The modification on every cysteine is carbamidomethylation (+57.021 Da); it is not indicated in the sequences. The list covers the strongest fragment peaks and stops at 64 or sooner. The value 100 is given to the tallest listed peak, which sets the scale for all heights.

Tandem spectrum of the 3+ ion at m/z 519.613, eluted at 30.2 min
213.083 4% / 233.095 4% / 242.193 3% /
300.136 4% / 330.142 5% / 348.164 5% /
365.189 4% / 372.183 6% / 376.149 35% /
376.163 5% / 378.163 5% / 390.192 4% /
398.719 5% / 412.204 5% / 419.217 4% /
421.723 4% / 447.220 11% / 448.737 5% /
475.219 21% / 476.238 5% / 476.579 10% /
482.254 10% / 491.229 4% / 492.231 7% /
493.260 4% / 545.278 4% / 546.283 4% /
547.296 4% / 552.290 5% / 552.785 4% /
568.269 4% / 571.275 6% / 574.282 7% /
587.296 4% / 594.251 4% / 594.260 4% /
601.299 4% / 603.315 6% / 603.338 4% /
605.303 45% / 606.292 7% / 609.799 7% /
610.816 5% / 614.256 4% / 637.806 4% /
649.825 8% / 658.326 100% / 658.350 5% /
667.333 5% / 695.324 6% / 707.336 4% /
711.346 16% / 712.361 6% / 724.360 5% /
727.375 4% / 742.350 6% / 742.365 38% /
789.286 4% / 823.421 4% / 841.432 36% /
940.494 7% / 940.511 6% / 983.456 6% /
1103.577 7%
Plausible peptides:
#1 IKPDYVVHGTNWK	0.99
Modified residues: none
Theoretical neutral mass: 1555.8147 Da
Bonds covered: 7 of 12
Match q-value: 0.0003
Source protein: phosphoenolpyruvate mutase (NEF87_004219, A0ABY6HWM8)
Organism: Candidatus Lokiarchaeum
Order taken from the database: I1-K2, G9-K13
Ion assignments: 605.303 = y5, 742.365 = y6, 841.432 = y7, 940.494 = y8, 1103.577 = y9, 552.290 = y9²⁺, 609.799 = y10²⁺, 658.326 = y11²⁺, 587.296 = y5-H2O, 724.360 = y6-H2O, 823.421 = y7-H2O, 547.296 = b10-NH3²⁺, 376.149 = PDY internal, 475.219 = PDYV internal, 711.346 = PDYVVH internal

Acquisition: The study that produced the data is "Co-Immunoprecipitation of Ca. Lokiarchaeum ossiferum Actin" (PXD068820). Source organism: Candidatus Lokiarchaeum ossiferum. Experimental condition: material: formaldehyde-crosslinked cell lysate; treatment: anti-Lokiactin antibody pull-down; extract: immunoprecipitation, on-bead digest. The digestion used trypsin. What were the spectra measured on? timsTOF HT.